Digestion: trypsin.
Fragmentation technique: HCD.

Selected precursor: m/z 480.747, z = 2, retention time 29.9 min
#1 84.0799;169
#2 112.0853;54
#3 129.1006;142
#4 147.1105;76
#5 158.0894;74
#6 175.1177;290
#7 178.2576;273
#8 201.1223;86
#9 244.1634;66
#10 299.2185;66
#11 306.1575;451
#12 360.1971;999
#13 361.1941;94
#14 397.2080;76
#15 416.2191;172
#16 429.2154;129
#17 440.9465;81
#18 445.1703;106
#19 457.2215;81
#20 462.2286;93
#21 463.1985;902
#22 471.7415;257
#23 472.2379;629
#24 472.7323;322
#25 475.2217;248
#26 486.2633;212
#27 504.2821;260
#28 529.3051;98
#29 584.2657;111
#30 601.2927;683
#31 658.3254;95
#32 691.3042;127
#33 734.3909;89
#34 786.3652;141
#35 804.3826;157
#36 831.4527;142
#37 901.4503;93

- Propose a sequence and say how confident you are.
  1. RISEN[Deamidated]GQR 0.99

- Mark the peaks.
  112.09,R-NH3 immonium
158.09,y1-NH3
175.12,y1
201.12,internal IS
360.20,y3
471.74,p-H2O++
472.24,p-NH3++
475.22,y4
486.26,b4
584.27,b5-NH3
601.29,b5
658.33,b6
691.30,y6
786.37,b7
804.38,y7

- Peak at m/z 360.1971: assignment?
  At m/z 360.1971: y3, corresponding to the last 3 residues (GQR), charge 1+.

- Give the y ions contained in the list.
  y1, y3, y4, y6 and y7.